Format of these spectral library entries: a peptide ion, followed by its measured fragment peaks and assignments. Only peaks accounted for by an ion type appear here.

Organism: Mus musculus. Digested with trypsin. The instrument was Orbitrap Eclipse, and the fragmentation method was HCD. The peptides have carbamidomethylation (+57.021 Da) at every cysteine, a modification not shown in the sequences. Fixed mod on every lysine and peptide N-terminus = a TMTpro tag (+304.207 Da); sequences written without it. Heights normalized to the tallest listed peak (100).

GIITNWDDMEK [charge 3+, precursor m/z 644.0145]
159.092 79 = imm. W | 198.088 3 = int. TN-H2O | 216.098 7 = int. TN | 273.135 7 = int. NW-CO | 281.680 3 = y2-H2O++ | 301.130 5 = int. NW |
302.114 4 = int. WD | 305.215 12 = intact tag | 362.237 28 = b1 | 416.157 3 = int. NWD | 417.141 7 = int. WDD | 447.326 22 = a2 |
451.321 89 = y1 | 475.321 100 = b2 | 531.184 3 = int. NWDD | 560.410 10 = a3 | 562.353 14 = y2-H2O | 580.364 73 = y2 |
588.405 79 = b3 | 661.458 3 = a4 | 671.443 17 = b4-H2O | 689.453 35 = b4 | 711.404 24 = y3 | 775.501 9 = a5 |
785.485 12 = b5-H2O | 803.496 65 = b5 | 808.420 3 = y4-H2O | 826.431 26 = y4 | 923.447 5 = y5-H2O | 941.458 21 = y5 |
1219.628 9 = b8
Estimated confidence: 99%

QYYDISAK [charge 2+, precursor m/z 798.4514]
136.076 2 = imm. Y | 279.098 2 = int. YD | 305.215 17 = intact tag | 405.278 15 = a1 | 433.273 58 = b1 | 442.161 5 = int. YYD |
451.320 32 = y1 | 522.357 21 = y2 | 568.342 10 = a2 | 591.379 3 = y3-H2O | 596.337 29 = b2 | 609.390 45 = y3 |
722.474 38 = y4 | 731.406 8 = a3 | 759.400 19 = b3 | 789.444 2 = precursor-H2O++ | 789.937 3 = precursor-NH3++ | 837.501 20 = y5 |
857.400 3 = b4-NH3 | 874.427 100 = b4 | 959.516 7 = a5 | 987.511 36 = b5 | 1000.564 19 = y6 | 1046.548 2 = a6 |
1056.533 6 = b6-H2O | 1074.543 24 = b6 | 1117.586 2 = a7 | 1127.570 8 = b7-H2O | 1145.582 11 = b7 | 1163.626 21 = y7
Estimated confidence: 99%